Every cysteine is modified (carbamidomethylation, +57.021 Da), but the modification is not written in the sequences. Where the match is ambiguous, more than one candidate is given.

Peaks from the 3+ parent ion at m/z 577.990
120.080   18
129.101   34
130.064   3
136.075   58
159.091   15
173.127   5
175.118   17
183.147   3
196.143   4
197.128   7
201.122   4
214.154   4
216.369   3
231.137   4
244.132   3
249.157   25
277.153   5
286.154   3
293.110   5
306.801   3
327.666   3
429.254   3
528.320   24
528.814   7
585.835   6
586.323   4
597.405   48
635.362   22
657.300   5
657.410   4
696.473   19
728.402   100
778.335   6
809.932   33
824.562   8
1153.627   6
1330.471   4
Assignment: IYWVDLERQLLQR - 0.99
PTMs: none
Matched intensity: 60%
From protein: Pro-epidermal growth factor (EGF, P01133)
Residues: 88-100
Residues the ladder does not order: L6-Q12
Fragment assignments: 136.075 is imm(Y) | 159.091 is imm(W) | 175.118 is y1 | 249.157 is a2 | 277.153 is b2 | 286.154 is y2-NH3 | 528.320 is y8²⁺ | 585.835 is y9²⁺ | 635.362 is y10²⁺ | 728.402 is y11²⁺ | 809.932 is y12²⁺ | 1153.627 is y9-NH3

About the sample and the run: The sample comes from Homo sapiens. Conditions of this sample: material: urine; method: MStern blot, Q Exactive, 75 min gradient, DDA. Proteolysis: trypsin. MS/MS fragmentation: HCD.